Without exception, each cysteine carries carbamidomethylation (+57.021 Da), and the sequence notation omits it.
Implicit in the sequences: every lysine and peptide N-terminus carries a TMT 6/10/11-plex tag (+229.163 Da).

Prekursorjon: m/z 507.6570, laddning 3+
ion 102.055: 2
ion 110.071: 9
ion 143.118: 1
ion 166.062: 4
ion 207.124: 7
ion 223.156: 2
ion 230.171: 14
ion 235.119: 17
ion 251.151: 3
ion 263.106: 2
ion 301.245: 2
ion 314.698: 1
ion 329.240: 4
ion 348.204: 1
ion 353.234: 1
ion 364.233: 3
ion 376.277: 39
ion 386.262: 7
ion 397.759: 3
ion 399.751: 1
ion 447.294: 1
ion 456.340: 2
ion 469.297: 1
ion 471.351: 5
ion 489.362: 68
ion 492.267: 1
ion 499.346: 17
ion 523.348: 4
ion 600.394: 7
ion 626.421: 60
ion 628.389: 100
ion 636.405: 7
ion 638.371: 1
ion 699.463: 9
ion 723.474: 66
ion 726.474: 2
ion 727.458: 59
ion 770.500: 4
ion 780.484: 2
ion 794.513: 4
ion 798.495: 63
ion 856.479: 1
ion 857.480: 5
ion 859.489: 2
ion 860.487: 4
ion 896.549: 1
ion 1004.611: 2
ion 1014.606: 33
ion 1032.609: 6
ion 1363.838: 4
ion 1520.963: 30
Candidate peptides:
1) VGIEVAPHLK, probability 99%
Formula: C65[13C]8H123N15[15N]2O17
Matched intensity: 93%
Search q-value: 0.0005
Protein: VPS35 endosomal protein-sorting factor-like (Vps35l, Q8BWQ6)
Position in protein: 342-351
Organism: Mus musculus
Measured neutral mass: 1519.949 Da
Peak labels: 102.055 immonium E, 110.071 immonium H, 207.124 PH-CO internal, 223.156 HL-CO internal, 230.171 whole tag, 235.119 PH internal, 251.151 HL internal, 301.245 a1, 329.240 b1, 348.204 PHL internal, 376.277 y1, 386.262 b2, 397.759 y5 2+, 447.294 y6 2+, 471.351 a3, 489.362 y2, 499.346 b3, 600.394 a4, 626.421 y3, 628.389 b4, 699.463 a5, 723.474 y4, 727.458 b5, 770.500 a6, 780.484 b6-H2O, 794.513 y5, 798.495 b6, 1004.611 y7-H2O, 1014.606 b8-H2O, 1032.609 b8, 1520.963 p

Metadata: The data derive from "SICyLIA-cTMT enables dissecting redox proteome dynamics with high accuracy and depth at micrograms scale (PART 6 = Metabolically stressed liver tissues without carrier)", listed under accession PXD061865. Organism of origin: Mus musculus. Recorded for this sample: strain: C57BL/6J background; material: liver; tmt channels: wild type and ob/ob mouse livers. Protein cleavage by trypsin. The spectra were recorded on Orbitrap Fusion Lumos. Fragments with a clear isotope pattern were recalculated as singly charged ions.